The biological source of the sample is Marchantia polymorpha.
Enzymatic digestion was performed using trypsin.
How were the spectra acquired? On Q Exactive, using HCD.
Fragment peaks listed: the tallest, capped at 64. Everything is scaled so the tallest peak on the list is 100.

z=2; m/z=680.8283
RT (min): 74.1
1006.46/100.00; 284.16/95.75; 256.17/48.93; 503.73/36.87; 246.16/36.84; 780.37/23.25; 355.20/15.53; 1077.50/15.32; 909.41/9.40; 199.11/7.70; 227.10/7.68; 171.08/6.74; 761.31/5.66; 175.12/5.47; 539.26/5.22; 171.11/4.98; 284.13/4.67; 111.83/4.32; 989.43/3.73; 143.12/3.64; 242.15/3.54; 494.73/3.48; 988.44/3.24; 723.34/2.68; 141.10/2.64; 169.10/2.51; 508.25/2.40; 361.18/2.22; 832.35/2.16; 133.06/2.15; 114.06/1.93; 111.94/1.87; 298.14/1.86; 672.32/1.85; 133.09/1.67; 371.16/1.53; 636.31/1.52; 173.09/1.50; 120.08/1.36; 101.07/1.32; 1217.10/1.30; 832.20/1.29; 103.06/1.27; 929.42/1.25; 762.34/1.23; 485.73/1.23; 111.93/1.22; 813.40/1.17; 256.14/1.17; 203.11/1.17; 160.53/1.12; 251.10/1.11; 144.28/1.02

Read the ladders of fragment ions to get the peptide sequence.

For the precursor at m/z 680.8283 in charge state 2+, the neutral mass is 1359.642 Da.

y ladder, read from the C-terminal end, beginning with water plus a proton (19.018):
y1 175.12: +156.10 = R
y2 246.16: +71.04 = A
y3 361.18: +115.02 = D
y4 508.25: +147.07 = F
y5 636.31: +128.06 = Q
y6 723.34: +87.03 = S
y7 780.37: +57.03 = G
y8 909.41: +129.04 = E
y9 1006.46: +97.05 = P
y10 1077.50: +71.04 = A
From: last y ion; to: whole peptide (MH+); difference: 283.15 = a gap consistent with P + W

b series, read from the N-terminus, starting from a proton (1.007):
b1 114.06: +113.05 = A with the terminal +42.01
b2 171.08: +57.02 = G
b3 284.16: +113.08 = L/I
b4 355.20: +71.04 = A

The peptide assignment is (+42.01)-AGLAPEGSQFDAR, for which the calculated mass is 1359.642 Da. Note that the steps do not separate L from I.

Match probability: 0.99
Annotation: 101.07 -> Imm-Q, 114.06 -> b1, 120.08 -> Imm-F, 141.10 -> int AP-CO, 143.12 -> int GL-CO, 169.10 -> int AP, 171.08 -> b2, 171.11 -> int GL, 175.12 -> y1, 199.11 -> int PE-CO, 227.10 -> int PE, 242.15 -> int GLA, 246.16 -> y2, 256.17 -> a3, 284.16 -> b3, 298.14 -> int APE, 355.20 -> b4, 361.18 -> y3, 371.16 -> int PEGS, 494.73 -> y9-H2O^2, 503.73 -> y9^2, 508.25 -> y4, 539.26 -> y10^2, 636.31 -> y5, 672.32 -> precursor-NH3^2, 723.34 -> y6, 780.37 -> y7, 909.41 -> y8, 989.43 -> y9-NH3, 1006.46 -> y9, 1077.50 -> y10